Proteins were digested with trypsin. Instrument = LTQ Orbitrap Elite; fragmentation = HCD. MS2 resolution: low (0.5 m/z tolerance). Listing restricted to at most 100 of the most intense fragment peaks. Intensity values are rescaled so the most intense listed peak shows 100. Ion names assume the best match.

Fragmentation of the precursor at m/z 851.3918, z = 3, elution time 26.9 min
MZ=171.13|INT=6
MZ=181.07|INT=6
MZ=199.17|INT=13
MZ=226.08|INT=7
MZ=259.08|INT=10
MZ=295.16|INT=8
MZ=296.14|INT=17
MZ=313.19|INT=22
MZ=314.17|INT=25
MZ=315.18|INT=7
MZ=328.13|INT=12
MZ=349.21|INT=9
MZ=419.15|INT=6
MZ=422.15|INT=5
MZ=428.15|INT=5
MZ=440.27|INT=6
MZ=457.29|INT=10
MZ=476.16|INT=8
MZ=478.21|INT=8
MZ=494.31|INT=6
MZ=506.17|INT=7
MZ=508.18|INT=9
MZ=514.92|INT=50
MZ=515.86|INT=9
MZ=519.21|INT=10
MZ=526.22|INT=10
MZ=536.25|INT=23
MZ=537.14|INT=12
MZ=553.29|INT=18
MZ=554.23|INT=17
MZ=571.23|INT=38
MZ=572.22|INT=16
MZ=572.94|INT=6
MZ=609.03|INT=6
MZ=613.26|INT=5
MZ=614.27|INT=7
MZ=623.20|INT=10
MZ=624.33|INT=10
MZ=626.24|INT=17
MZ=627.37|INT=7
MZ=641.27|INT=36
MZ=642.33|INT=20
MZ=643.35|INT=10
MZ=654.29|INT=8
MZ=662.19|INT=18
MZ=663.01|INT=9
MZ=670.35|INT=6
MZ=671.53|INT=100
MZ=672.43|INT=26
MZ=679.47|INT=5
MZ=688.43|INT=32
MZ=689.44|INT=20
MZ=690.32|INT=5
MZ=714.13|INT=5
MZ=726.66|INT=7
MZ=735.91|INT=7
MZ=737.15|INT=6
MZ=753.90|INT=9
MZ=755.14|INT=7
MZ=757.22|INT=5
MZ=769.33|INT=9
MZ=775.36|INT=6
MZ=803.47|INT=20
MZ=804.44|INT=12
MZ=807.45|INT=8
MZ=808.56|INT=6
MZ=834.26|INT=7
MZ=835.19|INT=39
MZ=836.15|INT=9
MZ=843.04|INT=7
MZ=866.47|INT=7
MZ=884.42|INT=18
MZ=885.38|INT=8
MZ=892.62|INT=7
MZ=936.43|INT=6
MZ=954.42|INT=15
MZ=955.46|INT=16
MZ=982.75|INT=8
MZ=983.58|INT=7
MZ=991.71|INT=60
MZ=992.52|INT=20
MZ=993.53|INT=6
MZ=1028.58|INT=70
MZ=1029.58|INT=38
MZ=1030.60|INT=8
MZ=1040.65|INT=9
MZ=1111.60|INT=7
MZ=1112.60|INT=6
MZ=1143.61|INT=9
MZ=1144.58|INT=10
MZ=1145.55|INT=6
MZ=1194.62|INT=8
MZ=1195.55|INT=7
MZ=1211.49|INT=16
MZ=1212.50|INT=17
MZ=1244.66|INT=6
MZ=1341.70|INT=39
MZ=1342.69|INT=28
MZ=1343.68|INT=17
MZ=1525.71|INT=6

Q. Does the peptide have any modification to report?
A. No reportable modification.

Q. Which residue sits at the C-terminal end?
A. Lysine (K)

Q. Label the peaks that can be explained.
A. y3 at 349.21, y4 at 478.21, y5++ at 296.14, y6 at 688.43, y7 at 803.47, y9 at 1028.58, y9++ at 514.92, y10 at 1143.61, y11 at 1244.66, y12 at 1341.70, y12++ at 671.53, y13++ at 735.91, y15++ at 835.19, y16++ at 892.62, y18++ at 991.71, b3 at 259.08, b5 at 457.29, b6 at 571.23, b8 at 769.33, b9 at 884.42, b12 at 1211.49, y6-H2O at 670.35, b5-NH3 at 440.27, b6-H2O at 553.29, b15-H2O++ at 753.90, b6 isotope at 572.22, y7 isotope at 804.44, b9 isotope at 885.38, y9 isotope at 1029.58, y12 isotope at 1342.69

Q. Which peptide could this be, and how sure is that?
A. GSNPTNPTDPTEPTDPQDPIETTK, probability 99%

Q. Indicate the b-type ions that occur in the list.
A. b3, b5, b6, b8, b9 and b12.

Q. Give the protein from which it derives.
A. Probable pectate lyase C (Ccel_2243, B8I4T1, Ruminiclostridium cellulolyticum), residues 362 to 385.

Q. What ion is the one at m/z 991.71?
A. Peak at m/z 991.71, assigned y18++: the last 18 residues (PTDPTEPTDPQDPIETTK), charge 2+.

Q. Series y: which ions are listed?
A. y3, y4, y5, y6, y7, y9, y10, y11, y12, y13, y15, y16 and y18.